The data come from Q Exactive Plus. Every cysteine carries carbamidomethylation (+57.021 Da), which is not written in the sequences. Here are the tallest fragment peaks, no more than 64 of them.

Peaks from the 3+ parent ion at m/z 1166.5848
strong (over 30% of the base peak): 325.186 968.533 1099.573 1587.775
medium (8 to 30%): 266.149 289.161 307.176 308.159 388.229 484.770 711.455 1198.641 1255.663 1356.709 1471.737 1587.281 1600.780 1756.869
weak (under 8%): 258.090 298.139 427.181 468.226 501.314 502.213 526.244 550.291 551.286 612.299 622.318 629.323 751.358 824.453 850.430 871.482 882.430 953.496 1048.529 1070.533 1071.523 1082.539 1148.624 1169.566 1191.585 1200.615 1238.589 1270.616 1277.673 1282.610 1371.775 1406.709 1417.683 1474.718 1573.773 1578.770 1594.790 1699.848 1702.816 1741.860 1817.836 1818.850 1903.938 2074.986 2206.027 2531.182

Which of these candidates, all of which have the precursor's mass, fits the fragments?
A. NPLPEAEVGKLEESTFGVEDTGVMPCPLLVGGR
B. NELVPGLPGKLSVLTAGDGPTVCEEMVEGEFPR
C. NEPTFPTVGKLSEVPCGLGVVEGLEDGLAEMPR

A, peptide NPLPEAEVGKLEESTFGVEDTGVMPCPLLVGGR. Matched fragment ions of the b and y series: 29 for A, 0 for B and 4 for C.

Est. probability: 0.99
Peak assignments: {"289.161": "y3", "388.229": "y4", "501.314": "y5", "711.455": "y7", "871.482": "y8", "968.533": "y9", "484.770": "y9++", "1099.573": "y10", "550.291": "y10++", "1198.641": "y11", "1255.663": "y12", "1356.709": "y13", "1471.737": "y14", "1600.780": "y15", "1699.848": "y16", "1756.869": "y17", "1903.938": "y18", "1587.281": "y30++", "325.186": "b3", "551.286": "b5", "622.318": "b6", "751.358": "b7", "850.430": "b8", "1148.624": "b11", "1277.673": "b12", "1406.709": "b13", "1594.790": "b15", "1741.860": "b16", "1071.523": "b20++", "1082.539": "y10-NH3", "2074.986": "y20-NH3", "1578.770": "y30-NH3++", "307.176": "b3-H2O", "308.159": "b3-NH3", "258.090": "int PC", "298.139": "int PEA", "427.181": "int PEAE", "468.226": "int PCPL", "526.244": "int PEAEV", "1587.775": "y30++ 13C"}